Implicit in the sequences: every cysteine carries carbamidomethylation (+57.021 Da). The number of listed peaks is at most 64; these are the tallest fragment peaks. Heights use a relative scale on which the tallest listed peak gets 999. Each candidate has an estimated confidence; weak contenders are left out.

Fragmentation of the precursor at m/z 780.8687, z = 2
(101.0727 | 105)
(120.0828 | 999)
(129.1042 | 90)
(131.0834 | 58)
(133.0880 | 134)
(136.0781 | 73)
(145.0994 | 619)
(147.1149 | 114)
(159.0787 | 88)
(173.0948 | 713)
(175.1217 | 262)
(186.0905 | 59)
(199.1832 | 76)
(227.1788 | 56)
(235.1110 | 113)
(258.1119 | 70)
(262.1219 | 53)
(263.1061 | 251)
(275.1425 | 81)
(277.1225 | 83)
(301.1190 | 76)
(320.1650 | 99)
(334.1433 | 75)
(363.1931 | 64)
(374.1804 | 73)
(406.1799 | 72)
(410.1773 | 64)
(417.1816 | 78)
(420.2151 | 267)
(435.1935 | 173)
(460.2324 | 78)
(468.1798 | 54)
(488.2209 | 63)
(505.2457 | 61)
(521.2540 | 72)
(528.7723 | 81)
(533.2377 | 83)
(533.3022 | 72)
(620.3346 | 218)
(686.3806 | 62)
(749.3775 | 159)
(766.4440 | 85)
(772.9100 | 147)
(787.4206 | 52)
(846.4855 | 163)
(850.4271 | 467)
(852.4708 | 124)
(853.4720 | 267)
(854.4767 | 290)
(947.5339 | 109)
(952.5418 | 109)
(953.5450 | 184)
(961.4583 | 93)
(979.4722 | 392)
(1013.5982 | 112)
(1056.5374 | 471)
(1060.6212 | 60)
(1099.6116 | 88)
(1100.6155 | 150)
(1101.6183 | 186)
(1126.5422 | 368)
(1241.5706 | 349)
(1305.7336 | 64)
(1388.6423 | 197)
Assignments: 120.08 imm(F), 173.09 b2, 145.10 a2, 850.43 y8, 979.47 y9, 1126.54 y10, 1241.57 y11, 420.22 y4, 263.11 FD internal, 620.33 y6, 1388.64 y12, 435.19 b4, 749.38 y7, 147.11 y1, 235.11 FD-CO internal, 320.17 b3, 961.46 y9-H2O, 129.10 y1-H2O, 159.08 GT internal, 277.12 FE internal, 417.18 b4-H2O, 334.14 AFD internal, 533.30 y5, 363.19 y3, 410.18 FDF internal, 131.08 GT-CO internal
Candidate: TAFDFETESLGTDK
Reliability: confident
Runners-up: none close
Modified residues: none
Elemental formula: C68H101N15O27
Bonds covered: 11 of 13
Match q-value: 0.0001
Observed mass: 1559.723 Da
Stretches of unproven order: T1-A2, T12-D13

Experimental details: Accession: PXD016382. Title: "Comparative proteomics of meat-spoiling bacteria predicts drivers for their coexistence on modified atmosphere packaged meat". Sample details: material: bacterial cells; medium: meat simulation medium; time: exponential growth phase. enzyme=trypsin. The instrument was Q Exactive HF-X, and the fragmentation method was HCD.